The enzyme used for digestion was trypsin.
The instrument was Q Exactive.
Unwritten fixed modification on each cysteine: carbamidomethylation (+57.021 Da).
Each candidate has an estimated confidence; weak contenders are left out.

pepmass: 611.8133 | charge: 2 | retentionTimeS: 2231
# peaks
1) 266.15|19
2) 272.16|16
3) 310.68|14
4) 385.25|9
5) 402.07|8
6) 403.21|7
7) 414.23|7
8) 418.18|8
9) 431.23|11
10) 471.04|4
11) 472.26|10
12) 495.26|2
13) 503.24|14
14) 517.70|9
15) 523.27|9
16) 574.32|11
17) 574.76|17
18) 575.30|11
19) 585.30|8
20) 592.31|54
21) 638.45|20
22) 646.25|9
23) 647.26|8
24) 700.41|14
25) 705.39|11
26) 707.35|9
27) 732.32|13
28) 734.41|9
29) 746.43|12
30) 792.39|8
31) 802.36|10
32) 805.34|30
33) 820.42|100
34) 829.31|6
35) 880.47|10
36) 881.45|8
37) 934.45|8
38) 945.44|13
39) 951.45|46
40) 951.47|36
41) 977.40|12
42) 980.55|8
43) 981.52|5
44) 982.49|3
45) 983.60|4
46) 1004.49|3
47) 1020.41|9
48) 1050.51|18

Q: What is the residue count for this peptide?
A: 12 residues long.

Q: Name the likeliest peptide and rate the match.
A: TAVMDIPYGGAK - 99%

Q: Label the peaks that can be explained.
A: 495.26 = y5+, 592.31 = y6+, 705.39 = y7+, 820.42 = y8+, 951.47 = y9+, 1050.51 = y10+, 272.16 = b3+, 403.21 = b4+, 431.23 = IPYG internal

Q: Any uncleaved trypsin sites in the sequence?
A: Count: 0.

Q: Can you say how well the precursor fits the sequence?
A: m/z (calc) = 611.8105; error = +4.6 ppm.

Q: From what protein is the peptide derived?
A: Glutamate dehydrogenase (CHLRE_05g232150v5, A0A2K3DS23), residues 128 to 139.

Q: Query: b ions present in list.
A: b3 and b4.